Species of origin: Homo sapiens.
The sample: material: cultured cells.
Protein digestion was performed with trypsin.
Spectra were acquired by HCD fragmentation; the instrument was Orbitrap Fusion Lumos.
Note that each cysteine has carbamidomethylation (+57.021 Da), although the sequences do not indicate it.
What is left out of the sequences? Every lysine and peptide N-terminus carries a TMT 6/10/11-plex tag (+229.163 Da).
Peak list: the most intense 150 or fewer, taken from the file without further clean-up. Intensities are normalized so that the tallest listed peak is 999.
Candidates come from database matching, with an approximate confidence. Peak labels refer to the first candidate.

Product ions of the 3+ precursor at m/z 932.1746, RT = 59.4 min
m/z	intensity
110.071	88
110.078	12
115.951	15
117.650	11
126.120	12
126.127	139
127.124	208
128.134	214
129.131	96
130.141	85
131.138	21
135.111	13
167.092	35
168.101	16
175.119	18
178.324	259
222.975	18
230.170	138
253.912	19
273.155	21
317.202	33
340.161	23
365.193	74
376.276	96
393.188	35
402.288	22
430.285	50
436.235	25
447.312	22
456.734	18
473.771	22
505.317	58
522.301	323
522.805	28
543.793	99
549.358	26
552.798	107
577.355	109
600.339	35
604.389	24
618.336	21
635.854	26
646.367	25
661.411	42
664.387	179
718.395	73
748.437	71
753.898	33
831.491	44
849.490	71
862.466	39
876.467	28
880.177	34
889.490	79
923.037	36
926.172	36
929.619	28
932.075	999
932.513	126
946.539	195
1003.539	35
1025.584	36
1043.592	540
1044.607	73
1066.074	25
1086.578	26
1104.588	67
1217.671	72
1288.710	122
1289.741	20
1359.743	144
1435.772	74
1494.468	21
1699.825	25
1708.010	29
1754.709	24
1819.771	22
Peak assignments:
y1	376.28
y2	505.32
y3	604.39
y4	661.41
y5	748.44
y6	849.49
y7	946.54
y7 2+	473.77
y8	1043.59
y8 2+	522.30
y12	1435.77
y12 2+	718.40
y19 2+	1066.07
b1	317.20
b2	430.29
b3	577.36
b4	664.39
b6	889.49
b7	1003.54
b8	1104.59
b9	1217.67
b10	1288.71
b11	1359.74
b15 2+	876.47
y8-H2O	1025.58
b4-H2O	646.37
b8-H2O	1086.58
a2	402.29
a3	549.36
parent-H2O 3+	926.17
int(PQN)	340.16
int(PTGH)	393.19
imm. H	110.07
whole tag	230.17
tag reporter	126.12
tag reporter	126.13
tag reporter	127.12
tag reporter	128.13
tag reporter	129.13
tag reporter	130.14
tag reporter	131.14
y8 2+ isotope	522.81
Call: SLFSPQNTLAAPTGHPPTSGVEK, probability 99%
Modified residues: only the fixed ones
Molecular formula: C119[13C]8H202N30[15N]2O38
Intensity explained: 61%
Bonds covered: 18 of 22
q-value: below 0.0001
Organism: Homo sapiens
Order not shown by the fragments: P5-Q6, P12-H15